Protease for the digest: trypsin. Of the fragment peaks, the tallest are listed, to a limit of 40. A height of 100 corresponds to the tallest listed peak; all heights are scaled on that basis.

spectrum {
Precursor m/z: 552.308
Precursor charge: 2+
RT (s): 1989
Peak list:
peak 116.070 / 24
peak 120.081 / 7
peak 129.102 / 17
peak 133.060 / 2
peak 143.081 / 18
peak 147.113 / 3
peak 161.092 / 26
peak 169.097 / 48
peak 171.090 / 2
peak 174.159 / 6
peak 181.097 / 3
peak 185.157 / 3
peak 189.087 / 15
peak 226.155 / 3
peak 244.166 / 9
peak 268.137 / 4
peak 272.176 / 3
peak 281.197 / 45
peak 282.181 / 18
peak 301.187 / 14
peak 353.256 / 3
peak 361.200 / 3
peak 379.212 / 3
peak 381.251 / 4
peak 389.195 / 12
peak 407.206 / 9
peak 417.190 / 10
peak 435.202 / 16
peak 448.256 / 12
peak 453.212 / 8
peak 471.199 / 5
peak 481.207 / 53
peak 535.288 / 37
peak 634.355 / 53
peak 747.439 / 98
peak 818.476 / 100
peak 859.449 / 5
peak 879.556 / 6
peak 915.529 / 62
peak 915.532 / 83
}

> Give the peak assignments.
immonium F = 120.081, y1-18 = 129.102, y1 = 147.113, a2 = 161.092, int(PA) = 169.097, b2 = 189.087, y2-18 = 226.155, y2 = 244.166, int(PAL) = 282.181, y3 = 301.187, int(PALV) = 381.251, y4 = 448.256, y5 = 535.288, y6 = 634.355, y7 = 747.439, y8 = 818.476, y9 = 915.529

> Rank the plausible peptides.
- STPALVSFGPK (99%)

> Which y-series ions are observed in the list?
y1, y2, y3, y4, y5, y6, y7, y8 and y9.

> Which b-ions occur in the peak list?
b2.

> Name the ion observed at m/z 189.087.
The m/z 189.087 peak is b2, meaning the first 2 residues (ST), charge 1+.